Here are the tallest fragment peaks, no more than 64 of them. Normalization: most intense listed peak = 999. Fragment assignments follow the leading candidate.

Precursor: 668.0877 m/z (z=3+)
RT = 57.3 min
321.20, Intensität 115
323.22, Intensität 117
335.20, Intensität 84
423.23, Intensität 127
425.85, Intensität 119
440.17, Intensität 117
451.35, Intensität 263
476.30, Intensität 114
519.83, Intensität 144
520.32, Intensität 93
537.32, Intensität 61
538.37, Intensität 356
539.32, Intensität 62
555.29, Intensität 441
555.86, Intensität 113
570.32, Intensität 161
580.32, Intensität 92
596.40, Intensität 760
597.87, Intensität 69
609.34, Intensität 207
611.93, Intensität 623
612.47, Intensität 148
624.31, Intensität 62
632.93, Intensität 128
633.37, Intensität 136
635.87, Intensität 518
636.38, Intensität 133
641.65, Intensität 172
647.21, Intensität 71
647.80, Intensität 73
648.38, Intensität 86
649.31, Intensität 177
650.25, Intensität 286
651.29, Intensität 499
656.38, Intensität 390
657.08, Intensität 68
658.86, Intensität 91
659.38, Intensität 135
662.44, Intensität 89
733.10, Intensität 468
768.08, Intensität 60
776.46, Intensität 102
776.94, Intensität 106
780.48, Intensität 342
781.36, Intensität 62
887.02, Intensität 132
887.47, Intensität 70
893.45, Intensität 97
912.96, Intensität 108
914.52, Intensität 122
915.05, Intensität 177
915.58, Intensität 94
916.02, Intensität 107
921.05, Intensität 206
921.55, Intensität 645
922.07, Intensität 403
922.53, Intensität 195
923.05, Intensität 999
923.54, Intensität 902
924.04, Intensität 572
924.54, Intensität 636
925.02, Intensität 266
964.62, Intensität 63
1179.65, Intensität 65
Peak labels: 451.35 [y1 +K[+304.2071]]; 538.37 [y2 +S]; 780.48 [y4 +NQ]; 893.45 [y5 +L]; 964.62 [y6 +A]; 633.37 [y9^2 +ITS]; 425.85 [b2^2 +[+304.2071]-K[+304.2071]I]; 476.30 [b3^2 +T]; 519.83 [b4^2 +S]; 555.29 [b5^2 +A]; 611.93 [b6^2 +L]; 733.10 [b8^2 +NQ]; 776.94 [b9^2 +S]; 648.38 [y3-H2O]; 649.31 [y3-NH3]; 624.31 [y9-H2O^2]; 923.54 [a3]; 662.44 [precursor-H2O^3]; 539.32 [y2 M+1]; 781.36 [y4 M+1]
Proposed peptides:
1. [+304.2071]-K[+304.2071]ITSALNQSK[+304.2071], confident, 99%
Chemical formula: C70[13C]21H159N17[15N]6O25
Theoretical neutral mass: 2001.2404 Da
Mass error: +0.4 ppm
Intensity explained: 32%
Bonds covered: 8 of 9
Protein: Protein RecA (recA, A0ABY3WGF8)
Position in protein: 177-186
Neutral mass: 2001.241 Da
Residues whose order the peaks leave open: N7-Q8

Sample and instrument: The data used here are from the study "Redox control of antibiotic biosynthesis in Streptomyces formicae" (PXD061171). The origin of the sample is Streptomyces formicae. Sample conditions: material: whole-cell biomass; medium: SFM agar; time: 5 days growth. The digest was prepared with trypsin. Peptides were fragmented with CID and the spectra were recorded on Orbitrap Eclipse. Expect fragment mass errors of up to 0.5 m/z.